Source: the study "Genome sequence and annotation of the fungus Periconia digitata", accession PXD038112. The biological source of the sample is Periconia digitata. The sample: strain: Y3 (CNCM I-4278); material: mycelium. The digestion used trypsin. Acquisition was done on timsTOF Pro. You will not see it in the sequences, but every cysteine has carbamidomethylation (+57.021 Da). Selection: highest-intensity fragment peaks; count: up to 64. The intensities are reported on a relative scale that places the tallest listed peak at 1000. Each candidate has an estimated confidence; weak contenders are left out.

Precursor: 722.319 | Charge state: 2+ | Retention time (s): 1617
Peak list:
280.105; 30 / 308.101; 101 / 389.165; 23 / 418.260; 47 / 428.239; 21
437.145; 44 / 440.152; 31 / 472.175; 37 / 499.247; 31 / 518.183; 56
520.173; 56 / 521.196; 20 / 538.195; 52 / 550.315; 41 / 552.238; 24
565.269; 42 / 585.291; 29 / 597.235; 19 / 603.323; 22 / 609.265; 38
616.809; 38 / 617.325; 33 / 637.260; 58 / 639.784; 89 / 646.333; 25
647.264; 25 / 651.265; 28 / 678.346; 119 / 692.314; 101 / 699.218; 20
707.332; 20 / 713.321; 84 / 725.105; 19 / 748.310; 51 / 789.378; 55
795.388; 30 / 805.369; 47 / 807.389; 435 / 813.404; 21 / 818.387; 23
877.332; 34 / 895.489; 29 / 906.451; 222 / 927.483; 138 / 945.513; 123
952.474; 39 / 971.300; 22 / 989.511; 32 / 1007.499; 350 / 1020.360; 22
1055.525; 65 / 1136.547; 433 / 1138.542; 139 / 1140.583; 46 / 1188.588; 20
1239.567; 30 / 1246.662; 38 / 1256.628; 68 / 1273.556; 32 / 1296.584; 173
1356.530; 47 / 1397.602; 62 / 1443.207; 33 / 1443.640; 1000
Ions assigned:
418.260 → y(4)+
678.346 → y(6)+ +EM
807.389 → y(7)+ +E
906.451 → y(8)+ +V
1007.499 → y(9)+ +T
1136.547 → y(10)+ +E
1296.584 → y(11)+ +C
308.101 → b(2)+ +FC
437.145 → b(3)+ +E
538.195 → b(4)+ +T
637.260 → b(5)+ +V
789.378 → y(7)-H2O+
989.511 → y(9)-H2O+
639.784 → y(11)-H2O++
520.173 → b(4)-H2O+
748.310 → b(6)-H2O+
877.332 → b(7)-H2O+
280.105 → a(2)+
609.265 → a(5)+
713.321 → parent-H2O++
1443.640 → parent+
Peptide call: FCETVEEMSAIK (near certain)
PTMs: only the fixed ones
Calculated mass: 1442.6422 Da
Matched intensity: 66%
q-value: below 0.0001
From protein: Tr-type G domain-containing protein (PDIGIT_LOCUS2013, A0A9W4XQI6)
Residues: 687-698
Precursor neutral mass: 1442.623 Da
Order not shown by the fragments: E7-M8, S9-K12